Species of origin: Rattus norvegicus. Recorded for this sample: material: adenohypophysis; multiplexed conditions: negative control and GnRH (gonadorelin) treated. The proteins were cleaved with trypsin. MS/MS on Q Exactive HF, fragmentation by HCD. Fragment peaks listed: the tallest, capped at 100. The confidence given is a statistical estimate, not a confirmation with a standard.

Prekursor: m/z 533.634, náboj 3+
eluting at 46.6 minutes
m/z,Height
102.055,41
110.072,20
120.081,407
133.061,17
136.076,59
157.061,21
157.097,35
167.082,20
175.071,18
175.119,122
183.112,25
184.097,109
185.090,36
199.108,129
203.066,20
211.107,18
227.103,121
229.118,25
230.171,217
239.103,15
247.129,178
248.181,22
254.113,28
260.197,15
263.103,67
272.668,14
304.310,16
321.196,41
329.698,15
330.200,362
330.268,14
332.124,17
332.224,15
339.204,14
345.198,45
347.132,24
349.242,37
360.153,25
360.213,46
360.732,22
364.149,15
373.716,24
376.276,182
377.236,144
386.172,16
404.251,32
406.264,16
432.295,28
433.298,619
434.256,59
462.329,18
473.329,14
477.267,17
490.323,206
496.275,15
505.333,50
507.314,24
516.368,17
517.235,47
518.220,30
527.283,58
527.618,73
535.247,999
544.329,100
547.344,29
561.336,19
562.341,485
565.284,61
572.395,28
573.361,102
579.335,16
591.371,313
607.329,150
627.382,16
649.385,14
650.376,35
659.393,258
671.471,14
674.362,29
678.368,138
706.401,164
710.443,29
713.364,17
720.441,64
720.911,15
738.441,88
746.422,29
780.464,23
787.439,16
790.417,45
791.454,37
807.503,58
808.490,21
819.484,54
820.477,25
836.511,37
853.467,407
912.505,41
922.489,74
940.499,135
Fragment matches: 376.276 y1, 433.298 y2, 562.341 y3, 659.393 y4, 330.200 y4(2+), 746.422 y5, 373.716 y5(2+), 377.236 b1, 490.323 b2, 591.371 b3, 738.441 b4, 853.467 b5, 940.499 b6, 544.329 y3-18, 272.668 y3-18(2+), 321.196 y4-18(2+), 573.361 b3-18, 922.489 b6-18, 349.242 a1, 462.329 a2, 710.443 a4, 912.505 a6, 157.097 internal SP-28, 167.082 internal SP-18, 175.071 internal DS-28, 185.090 internal SP, 199.108 internal PE-28, 203.066 internal DS, 227.103 internal PE, 263.103 internal FD, 364.149 internal TFD, 102.055 immonium E, 120.081 immonium F, 230.171 tag ion
Likeliest peptide: [+229.1629]-FLTFDSPEGK[+229.1629], 99%
Mods: a TMT 6/10/11-plex tag on the N-terminus and a TMT 6/10/11-plex tag on K10; Molecular formula: C69[13C]8H117N13[15N]2O21; Bonds covered: 9 of 9; Protein: Threonine--tRNA ligase, mitochondrial (Tars2, Q68FW7); Protein positions: 124-133; Species: Rattus norvegicus